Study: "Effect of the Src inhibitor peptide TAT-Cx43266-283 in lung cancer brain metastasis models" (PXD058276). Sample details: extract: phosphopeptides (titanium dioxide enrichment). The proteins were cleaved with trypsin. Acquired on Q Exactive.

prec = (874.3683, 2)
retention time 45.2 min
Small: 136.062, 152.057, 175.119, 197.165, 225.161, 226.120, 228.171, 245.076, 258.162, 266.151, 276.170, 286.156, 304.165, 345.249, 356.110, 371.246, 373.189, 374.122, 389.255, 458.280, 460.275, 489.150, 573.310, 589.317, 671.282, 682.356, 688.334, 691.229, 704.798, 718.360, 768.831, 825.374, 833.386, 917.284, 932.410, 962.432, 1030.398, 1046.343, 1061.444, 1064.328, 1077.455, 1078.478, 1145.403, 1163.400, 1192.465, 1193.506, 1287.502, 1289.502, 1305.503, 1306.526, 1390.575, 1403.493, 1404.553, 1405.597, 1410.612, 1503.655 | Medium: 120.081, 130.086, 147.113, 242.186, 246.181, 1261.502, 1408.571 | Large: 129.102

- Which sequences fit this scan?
  LKFS[+79.9663]DDEDEEDVVK
Confidence in the match: 0.99

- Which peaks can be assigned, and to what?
  120.081 imm. F, 129.102 y1-H2O, 130.086 y1-NH3, 147.113 y1, 225.161 b2-NH3, 228.171 y2-H2O, 242.186 b2, 245.076 int(DE), 246.181 y2, 276.170 int(KF), 345.249 y3, 371.246 b3-H2O, 389.255 b3, 458.280 b4-H3PO4, 460.275 y4, 589.317 y5, 671.282 b5, 688.334 b6-H3PO4, 704.798 y12-H3PO4^2+, 718.360 y6, 768.831 y13-H3PO4^2+, 825.374 precursor-H3PO4^2+, 833.386 y7, 962.432 y8, 1061.444 b9-H3PO4, 1077.455 y9, 1261.502 y11-H3PO4, 1305.503 b11-H3PO4, 1403.493 b11, 1408.571 y12-H3PO4, 1503.655 b13-H3PO4

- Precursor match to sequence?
  Calculated m/z: 874.3691; error: -0.9 ppm.

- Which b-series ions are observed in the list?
  b2, b3, b5 and b11.

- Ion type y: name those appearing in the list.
  y1, y2, y3, y4, y5, y6, y7, y8 and y9.